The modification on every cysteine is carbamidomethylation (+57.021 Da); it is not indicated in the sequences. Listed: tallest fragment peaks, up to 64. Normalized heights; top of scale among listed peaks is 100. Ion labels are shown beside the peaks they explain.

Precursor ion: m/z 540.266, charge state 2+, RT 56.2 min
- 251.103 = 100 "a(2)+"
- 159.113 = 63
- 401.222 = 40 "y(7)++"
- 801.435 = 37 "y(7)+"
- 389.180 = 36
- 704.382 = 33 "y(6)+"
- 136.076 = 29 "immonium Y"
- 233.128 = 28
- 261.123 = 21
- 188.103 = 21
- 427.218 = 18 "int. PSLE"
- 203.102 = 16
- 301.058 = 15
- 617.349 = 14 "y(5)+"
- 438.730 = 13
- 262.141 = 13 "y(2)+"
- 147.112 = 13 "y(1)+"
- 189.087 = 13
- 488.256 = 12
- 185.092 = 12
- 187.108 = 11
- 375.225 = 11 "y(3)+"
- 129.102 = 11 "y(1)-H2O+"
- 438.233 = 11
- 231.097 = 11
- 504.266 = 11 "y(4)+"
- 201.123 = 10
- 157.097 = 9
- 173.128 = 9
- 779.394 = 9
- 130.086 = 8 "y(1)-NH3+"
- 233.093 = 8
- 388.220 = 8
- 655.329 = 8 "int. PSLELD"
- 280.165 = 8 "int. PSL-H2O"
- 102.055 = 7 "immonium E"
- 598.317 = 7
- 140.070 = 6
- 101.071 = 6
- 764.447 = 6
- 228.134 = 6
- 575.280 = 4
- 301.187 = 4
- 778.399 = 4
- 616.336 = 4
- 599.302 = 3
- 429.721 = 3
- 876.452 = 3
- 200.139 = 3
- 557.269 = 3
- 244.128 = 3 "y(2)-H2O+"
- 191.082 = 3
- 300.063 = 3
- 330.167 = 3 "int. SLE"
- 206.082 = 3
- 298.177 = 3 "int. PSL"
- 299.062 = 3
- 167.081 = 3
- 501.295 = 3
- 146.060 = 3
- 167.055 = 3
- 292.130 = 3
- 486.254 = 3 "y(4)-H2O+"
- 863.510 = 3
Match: N(+0.98)YPSLELDK
Est. probability: 0.99
Formula: C48H74N10O18
Intensity explained: 46%
Bond coverage: 7 of 8
From protein: Secretogranin-1 (CHGB, P05060)
Position in protein: 388-396
Taxon: Homo sapiens
Measured neutral mass: 1078.517 Da
Order taken from the database: N1-Y2

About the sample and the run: Sample organism: Homo sapiens. The sample: material: cerebrospinal fluid; method: label-free nanoLC-MS/MS, Q Exactive DDA Top12. The data were collected using HCD fragmentation.